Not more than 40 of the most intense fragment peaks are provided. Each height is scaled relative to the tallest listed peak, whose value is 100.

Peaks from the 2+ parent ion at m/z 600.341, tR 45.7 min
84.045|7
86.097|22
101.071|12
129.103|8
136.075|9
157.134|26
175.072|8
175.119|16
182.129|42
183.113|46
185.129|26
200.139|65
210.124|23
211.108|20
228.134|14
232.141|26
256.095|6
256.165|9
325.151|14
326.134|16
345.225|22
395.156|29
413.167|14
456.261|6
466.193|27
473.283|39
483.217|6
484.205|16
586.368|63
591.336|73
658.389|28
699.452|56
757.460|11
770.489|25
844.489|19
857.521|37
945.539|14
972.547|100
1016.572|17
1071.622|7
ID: QVDSALLQIGR (confident)
Modifications: none; Chemical formula: C51H90N16O17; Calculated monoisotopic mass: 1198.6670 Da; Explained intensity: 73%; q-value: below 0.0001; Source protein: Pyruvate kinase (pykA, Q0RH54); Location: 430-440; Species: Frankia alni; Neutral mass: 1198.667 Da; Residues whose order the peaks leave open: none
Fragment ions: [(84.045, "Q-NH3 immonium"), (86.097, "L/I immonium"), (101.071, "a1+"), (157.134, "AL-CO internal"), (175.119, "y1+"), (185.129, "AL internal"), (200.139, "a2+"), (210.124, "b2-H2O+"), (211.108, "b2-NH3+"), (228.134, "b2+"), (232.141, "y2+"), (325.151, "b3-H2O+"), (326.134, "b3-NH3+"), (345.225, "y3+"), (413.167, "b4-NH3+"), (456.261, "y4-NH3+"), (473.283, "y4+"), (483.217, "b5-H2O+"), (484.205, "b5-NH3+"), (586.368, "y5+"), (591.336, "precursor-H2O++"), (699.452, "y6+"), (770.489, "y7+"), (857.521, "y8+"), (972.547, "y9+"), (1071.622, "y10+")]

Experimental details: The sample originates from Frankia alni ACN14a. Cleaved with trypsin. The mass spectrometer used for acquisition was Q Exactive.